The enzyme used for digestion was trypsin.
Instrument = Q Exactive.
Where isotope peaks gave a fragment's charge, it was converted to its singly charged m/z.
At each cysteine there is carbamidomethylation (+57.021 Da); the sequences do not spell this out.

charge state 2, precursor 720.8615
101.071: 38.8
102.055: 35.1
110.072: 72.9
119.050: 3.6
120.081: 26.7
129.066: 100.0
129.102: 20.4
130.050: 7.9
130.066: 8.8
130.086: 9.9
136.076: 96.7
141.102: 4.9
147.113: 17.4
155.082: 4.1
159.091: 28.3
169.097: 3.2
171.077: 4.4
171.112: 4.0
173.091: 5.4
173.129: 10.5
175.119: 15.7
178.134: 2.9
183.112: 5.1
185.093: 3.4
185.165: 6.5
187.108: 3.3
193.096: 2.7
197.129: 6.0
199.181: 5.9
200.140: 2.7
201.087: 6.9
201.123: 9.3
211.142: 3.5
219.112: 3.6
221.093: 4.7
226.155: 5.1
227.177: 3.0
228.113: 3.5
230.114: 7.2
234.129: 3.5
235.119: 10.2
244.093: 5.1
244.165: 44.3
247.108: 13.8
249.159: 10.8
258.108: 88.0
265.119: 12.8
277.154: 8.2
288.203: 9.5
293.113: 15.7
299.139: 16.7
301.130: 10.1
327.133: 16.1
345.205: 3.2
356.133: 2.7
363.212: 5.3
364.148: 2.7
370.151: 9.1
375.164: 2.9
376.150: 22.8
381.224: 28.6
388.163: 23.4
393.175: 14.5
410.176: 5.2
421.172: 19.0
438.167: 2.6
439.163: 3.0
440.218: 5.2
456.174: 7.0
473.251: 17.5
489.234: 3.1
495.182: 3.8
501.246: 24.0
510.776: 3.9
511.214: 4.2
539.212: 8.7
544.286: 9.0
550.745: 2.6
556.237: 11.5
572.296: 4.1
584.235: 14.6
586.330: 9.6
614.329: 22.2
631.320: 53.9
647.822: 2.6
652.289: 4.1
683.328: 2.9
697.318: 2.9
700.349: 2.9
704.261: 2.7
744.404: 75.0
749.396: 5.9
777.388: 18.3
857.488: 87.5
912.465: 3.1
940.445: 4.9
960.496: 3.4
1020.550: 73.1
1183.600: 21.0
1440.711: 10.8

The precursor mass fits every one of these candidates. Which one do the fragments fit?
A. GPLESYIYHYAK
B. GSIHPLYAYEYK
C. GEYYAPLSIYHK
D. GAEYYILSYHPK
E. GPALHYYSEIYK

Pick D, GAEYYILSYHPK. How many b and y ions does each candidate match? 2 for A, 2 for B, 3 for C, 14 for D and 2 for E.

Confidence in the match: almost certain
Ion assignments: 147.11 = y1, 244.17 = y2, 381.22 = y3, 544.29 = y4, 631.32 = y5, 744.40 = y6, 857.49 = y7, 1020.55 = y8, 510.78 = y8++, 129.07 = b2, 258.11 = b3, 421.17 = b4, 584.24 = b5, 697.32 = b6, 129.10 = y1-H2O, 130.09 = y1-NH3, 226.16 = y2-H2O, 363.21 = y3-H2O, 647.82 = y10-H2O++, 101.07 = a2, 230.11 = a3, 393.18 = a4, 556.24 = a5, 1440.71 = precursor, 173.09 = int. AE-CO, 173.13 = int. LS-CO, 183.11 = int. LS-H2O, 199.18 = int. IL-CO, 201.09 = int. AE, 201.12 = int. LS, 227.18 = int. IL, 235.12 = int. HP, 249.16 = int. YI-CO, 265.12 = int. EY-CO, 277.15 = int. YI, 293.11 = int. EY, 299.14 = int. YY-CO, 301.13 = int. YH, 327.13 = int. YY, 364.15 = int. AEY, 370.15 = int. SYH-H2O, 388.16 = int. SYH, 438.17 = int. EYY-H2O, 440.22 = int. YYI, 456.17 = int. EYY, 501.25 = int. LSYH, 102.06 = immonium E, 110.07 = immonium H, 136.08 = immonium Y